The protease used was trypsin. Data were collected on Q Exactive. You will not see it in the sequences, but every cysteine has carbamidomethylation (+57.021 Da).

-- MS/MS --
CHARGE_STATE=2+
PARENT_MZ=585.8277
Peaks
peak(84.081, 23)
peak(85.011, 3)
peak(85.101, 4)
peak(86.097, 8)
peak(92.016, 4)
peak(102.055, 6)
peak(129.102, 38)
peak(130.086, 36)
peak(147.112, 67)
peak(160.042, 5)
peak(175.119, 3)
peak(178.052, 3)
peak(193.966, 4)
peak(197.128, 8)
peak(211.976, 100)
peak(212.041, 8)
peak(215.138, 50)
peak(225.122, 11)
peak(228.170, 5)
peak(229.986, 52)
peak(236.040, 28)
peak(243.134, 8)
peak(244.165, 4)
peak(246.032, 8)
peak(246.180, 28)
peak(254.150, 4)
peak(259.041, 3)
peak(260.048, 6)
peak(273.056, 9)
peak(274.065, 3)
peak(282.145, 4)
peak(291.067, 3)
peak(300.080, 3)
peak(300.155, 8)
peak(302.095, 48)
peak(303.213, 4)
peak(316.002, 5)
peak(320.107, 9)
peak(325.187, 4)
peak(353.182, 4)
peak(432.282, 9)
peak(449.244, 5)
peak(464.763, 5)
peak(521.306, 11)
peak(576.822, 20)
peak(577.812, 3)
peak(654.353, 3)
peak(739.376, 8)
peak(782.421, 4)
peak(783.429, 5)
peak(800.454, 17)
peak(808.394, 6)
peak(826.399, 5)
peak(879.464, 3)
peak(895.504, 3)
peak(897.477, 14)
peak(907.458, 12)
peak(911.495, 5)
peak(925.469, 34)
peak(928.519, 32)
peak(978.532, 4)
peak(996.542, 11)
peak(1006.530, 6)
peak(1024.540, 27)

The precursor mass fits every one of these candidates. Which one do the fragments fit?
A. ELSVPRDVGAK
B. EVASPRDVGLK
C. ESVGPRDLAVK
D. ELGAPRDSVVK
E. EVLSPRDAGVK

D, sequence ELGAPRDSVVK.

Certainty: confident
Marked peaks:
147.11	y1
215.14	a2
129.10	y1-18
130.09	y1-17
925.47	b9
928.52	y9
246.18	y2
1024.54	b10
84.08	imm. K-17
576.82	prec-18^2+
800.45	y7
897.48	a9
907.46	b9-18
996.54	a10
521.31	y10^2+
225.12	b2-18
432.28	y4
739.38	b7
243.13	b2
300.16	b3
86.10	imm. L/I
808.39	b8-18
1006.53	b10-18
102.06	a1
783.43	y7-17
464.76	y9^2+
228.17	y2-18
911.50	y9-17
826.40	b8
282.15	b3-18
353.18	b4-18
654.35	int(PRDSVV)